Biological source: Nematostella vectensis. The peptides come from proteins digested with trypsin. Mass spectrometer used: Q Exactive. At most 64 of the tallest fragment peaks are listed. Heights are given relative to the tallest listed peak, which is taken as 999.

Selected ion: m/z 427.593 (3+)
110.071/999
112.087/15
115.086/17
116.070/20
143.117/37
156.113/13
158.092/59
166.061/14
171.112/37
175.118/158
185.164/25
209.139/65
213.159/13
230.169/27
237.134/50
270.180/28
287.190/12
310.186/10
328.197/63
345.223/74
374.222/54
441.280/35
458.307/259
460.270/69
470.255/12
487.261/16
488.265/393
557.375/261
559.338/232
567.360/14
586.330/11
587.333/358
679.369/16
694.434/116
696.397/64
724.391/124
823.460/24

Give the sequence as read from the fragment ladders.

The 3+ precursor ion, m/z 427.593, has neutral mass 1279.757 Da.

y ladder from the C-terminus, baseline water + proton = 19.018:
y1 175.118: +156.100 = R
y3 345.223: +170.105 = a gap that may be A + V, or G + L/I (this step gives no order)
y4 458.307: +113.084 = L/I
y5 557.375: +99.068 = V
y6 694.434: +137.059 = H
From the final y ion to the whole peptide (MH+): 586.33 = unidentified residues

Reading from the N-terminal end, the b series starts at a proton (1.007):
b1 287.190: +286.183 = G with the terminal +229.16
b2 374.222: +87.032 = S
b3 488.265: +114.043 = N
b4 587.333: +99.068 = V
b5 724.391: +137.058 = H
b6 823.460: +99.069 = V

These steps get as far as (tmt)-GSNVHVL<gap 170.105>R, leaving the gaps open. Any L could be I.

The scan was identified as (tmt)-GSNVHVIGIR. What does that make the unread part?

Gap 170.105 -> GI (170.106)
Its calculated mass is 1279.756 Da, and the precursor gives 1279.757.

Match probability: 99%
Identified fragments:
110.071  immonium H
112.087  immonium R-NH3
143.117  internal-IG-CO
158.092  y1-NH3
171.112  internal-IG
175.118  y1
185.164  internal-VI-CO
209.139  internal-VH-CO
213.159  internal-VI
230.169  tag ion
237.134  internal-VH
270.180  internal-VIG
287.190  b1
328.197  y3-NH3
345.223  y3
374.222  b2
441.280  y4-NH3
458.307  y4
460.270  a3
470.255  b3-H2O
488.265  b3
557.375  y5
559.338  a4
587.333  b4
694.434  y6
696.397  a5
724.391  b5
823.460  b6